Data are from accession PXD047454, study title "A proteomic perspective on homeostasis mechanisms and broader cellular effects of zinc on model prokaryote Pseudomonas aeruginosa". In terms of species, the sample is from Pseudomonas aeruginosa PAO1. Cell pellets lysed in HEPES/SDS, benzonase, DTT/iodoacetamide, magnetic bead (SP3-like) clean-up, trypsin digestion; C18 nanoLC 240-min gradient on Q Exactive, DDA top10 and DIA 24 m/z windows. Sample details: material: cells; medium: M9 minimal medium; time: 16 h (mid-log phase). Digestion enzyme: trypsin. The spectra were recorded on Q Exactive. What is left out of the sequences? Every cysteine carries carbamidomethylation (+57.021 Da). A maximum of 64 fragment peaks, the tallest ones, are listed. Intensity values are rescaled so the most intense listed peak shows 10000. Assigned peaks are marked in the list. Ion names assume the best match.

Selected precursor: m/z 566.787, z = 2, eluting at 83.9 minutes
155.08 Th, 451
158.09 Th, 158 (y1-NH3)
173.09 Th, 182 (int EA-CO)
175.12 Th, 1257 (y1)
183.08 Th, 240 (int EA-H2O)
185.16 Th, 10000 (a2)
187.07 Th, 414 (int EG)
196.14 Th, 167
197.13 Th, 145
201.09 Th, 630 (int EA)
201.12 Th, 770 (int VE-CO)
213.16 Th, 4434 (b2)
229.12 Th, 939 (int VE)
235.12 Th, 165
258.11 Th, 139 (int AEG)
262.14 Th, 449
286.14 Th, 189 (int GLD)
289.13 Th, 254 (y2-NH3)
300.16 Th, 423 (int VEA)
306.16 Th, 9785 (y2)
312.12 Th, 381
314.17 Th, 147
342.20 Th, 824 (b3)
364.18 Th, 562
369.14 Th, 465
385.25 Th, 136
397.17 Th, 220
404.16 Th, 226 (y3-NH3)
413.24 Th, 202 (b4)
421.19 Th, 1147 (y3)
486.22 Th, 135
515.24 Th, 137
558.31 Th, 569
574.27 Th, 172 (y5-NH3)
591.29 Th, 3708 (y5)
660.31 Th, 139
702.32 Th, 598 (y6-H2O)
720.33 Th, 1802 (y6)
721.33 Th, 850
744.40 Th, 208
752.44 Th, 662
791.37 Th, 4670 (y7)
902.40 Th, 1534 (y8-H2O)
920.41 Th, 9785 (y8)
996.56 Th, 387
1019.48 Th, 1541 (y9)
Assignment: IVEAEGLDMR
Probability: 0.99
Other candidates: none found
Calculated monoisotopic mass: 1131.5594 Da; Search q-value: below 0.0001; Protein match: Translation initiation factor IF-2 (infB, Q9HV55); Residues: 708-717; Organism: Pseudomonas aeruginosa; Order not shown by the fragments: G6-L7